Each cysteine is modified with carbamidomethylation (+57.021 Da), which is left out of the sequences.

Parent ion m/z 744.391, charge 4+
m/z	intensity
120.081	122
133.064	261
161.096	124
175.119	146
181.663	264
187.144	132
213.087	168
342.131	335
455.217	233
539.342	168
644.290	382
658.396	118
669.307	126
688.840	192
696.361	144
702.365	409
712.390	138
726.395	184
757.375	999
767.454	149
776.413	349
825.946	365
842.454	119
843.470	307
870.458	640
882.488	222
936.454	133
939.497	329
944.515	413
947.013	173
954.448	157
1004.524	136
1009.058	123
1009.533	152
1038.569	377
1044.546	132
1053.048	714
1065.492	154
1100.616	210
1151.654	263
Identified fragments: 539.34 (y4) | 767.45 (y6 +ID) | 882.49 (y7 +D) | 939.50 (y8 +G) | 1038.57 (y9 +V) | 1151.65 (y10 +I) | 776.41 (y14^2) | 825.95 (y15^2 +V) | 947.01 (y17^2 +EL) | 1004.52 (y18^2 +D) | 1053.05 (y19^2 +P) | 702.37 (y19^3) | 644.29 (b6) | 757.38 (b7 +I) | 870.46 (b8 +I) | 213.09 (PD internal) | 342.13 (PDE internal) | 455.22 (IPDE internal) | 669.31 (PDELVD internal)
Rank 1: KDEAAEIIPDELVDDAVIVGDIDHVRK (prob. 0.99)
Mods: none
Molecular formula: C129H212N34O46
Calculated monoisotopic mass: 2973.5295 Da
Explained intensity: 64%
Backbone bonds with an ion: 13 of 26
Protein: Putative coenzyme F420-dependent oxidoreductase Rv3520c (Rv3520c, O53565)
Position in protein: 291-317
Neutral mass: 2973.535 Da
Stretches of unproven order: K1-E6, E11-L12, D14-V17, I22-D23, H24-K27

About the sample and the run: Organism: Mycobacterium tuberculosis H37Rv. Cultures induced with anhydrotetracycline 36 h, labelled with azidohomoalanine 12 h; newly synthesized proteins captured on alkyne click-chemistry resin, on-column trypsin digestion; label-free LC-MS/MS on Orbitrap Eclipse. Protease used: trypsin. Which instrument? Orbitrap Eclipse.